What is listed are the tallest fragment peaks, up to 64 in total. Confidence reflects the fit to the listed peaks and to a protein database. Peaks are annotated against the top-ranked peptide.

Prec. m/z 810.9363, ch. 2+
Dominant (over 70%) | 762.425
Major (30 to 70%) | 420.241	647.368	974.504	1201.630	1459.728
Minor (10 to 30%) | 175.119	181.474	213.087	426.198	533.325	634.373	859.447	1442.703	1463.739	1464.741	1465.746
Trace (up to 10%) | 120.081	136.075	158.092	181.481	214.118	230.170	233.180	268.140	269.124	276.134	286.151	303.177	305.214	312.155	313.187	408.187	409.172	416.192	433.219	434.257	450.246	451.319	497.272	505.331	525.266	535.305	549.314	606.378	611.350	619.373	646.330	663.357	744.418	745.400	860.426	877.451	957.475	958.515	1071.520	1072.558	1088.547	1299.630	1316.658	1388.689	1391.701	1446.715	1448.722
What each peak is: 175.119 (y1), 303.177 (y2), 450.246 (y3), 549.314 (y4), 663.357 (y5), 762.425 (y6), 877.451 (y7), 974.504 (y8), 1088.547 (y9), 1201.630 (y10), 420.241 (b1), 533.325 (b2), 647.368 (b3), 744.418 (b4), 859.447 (b5), 958.515 (b6), 1072.558 (b7), 158.092 (y1-NH3), 286.151 (y2-NH3), 433.219 (y3-NH3), 646.330 (y5-NH3), 745.400 (y6-NH3), 860.426 (y7-NH3), 957.475 (y8-NH3), 1071.520 (y9-NH3), 505.331 (a2), 619.373 (a3), 213.087 (int. PD), 214.118 (int. VN), 276.134 (int. FQ), 312.155 (int. PDV), 313.187 (int. VNV), 426.198 (int. NPDV), 525.266 (int. PDVNV), 120.081 (imm(F)), 305.214 (intact tag)
What it could be:
1. [TMTpro]-DLNPDVNVFQR: firm
Molecular formula: C65[13C]7H114N18[15N]2O22; Mass error: -0.7 ppm; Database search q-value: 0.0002; Order taken from the database: none

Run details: The study's record names Homo sapiens and Mus musculus. Sample details: run type: fraction series; material: hippocampus; tmt channels: wild type and Crbn knockout mice (4 each); fraction: 4. Digestion of the proteins employed trypsin. The instrument was Orbitrap Eclipse, and the fragmentation method was HCD.